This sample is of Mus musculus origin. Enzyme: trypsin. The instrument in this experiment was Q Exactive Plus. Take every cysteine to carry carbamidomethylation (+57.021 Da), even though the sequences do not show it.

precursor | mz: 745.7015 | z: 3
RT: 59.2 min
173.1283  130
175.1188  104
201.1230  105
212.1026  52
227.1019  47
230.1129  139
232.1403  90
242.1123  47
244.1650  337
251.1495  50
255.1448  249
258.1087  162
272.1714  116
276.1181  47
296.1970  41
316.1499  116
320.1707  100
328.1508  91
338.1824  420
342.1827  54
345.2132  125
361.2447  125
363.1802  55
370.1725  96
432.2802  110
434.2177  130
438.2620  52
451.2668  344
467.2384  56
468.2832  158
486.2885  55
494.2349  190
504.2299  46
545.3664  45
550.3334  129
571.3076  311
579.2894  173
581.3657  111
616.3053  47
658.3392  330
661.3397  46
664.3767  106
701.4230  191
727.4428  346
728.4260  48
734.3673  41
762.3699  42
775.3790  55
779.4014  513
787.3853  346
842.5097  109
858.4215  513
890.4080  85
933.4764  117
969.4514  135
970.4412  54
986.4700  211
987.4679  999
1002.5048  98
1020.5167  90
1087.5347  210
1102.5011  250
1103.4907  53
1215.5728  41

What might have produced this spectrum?
SIHIVNDPGSQTQAESPETPK, 99%

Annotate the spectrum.
173.1283 = a2, 201.1230 = b2, 212.1026 = QT-H2O internal, 227.1019 = PE internal, 230.1129 = QT internal, 242.1123 = PGS internal, 244.1650 = y2, 251.1495 = IH internal, 320.1707 = b3-H2O, 328.1508 = PET internal, 338.1824 = b3, 345.2132 = y3, 370.1725 = PGSQ internal, 451.2668 = b4, 467.2384 = b9 2+, 550.3334 = b5, 571.3076 = y5, 616.3053 = b12-H2O 2+, 658.3392 = y6, 664.3767 = b6, 762.3699 = b7-NH3, 779.4014 = b7, 787.3853 = y7, 858.4215 = y8, 933.4764 = b9, 969.4514 = y9-NH3, 986.4700 = y9, 987.4679 = b19-H2O 2+, 1002.5048 = b10-H2O, 1020.5167 = b10, 1087.5347 = y10, 1215.5728 = y11
Likely also present: TSSLDPNDQVAMGR/2 at m/z 745.85, with 175.1188 = y1, 232.1403 = y2, 276.1181 = b3, 363.1802 = y3, 434.2177 = y4, 504.2299 = b5, 661.3397 = y6, 890.4080 = y8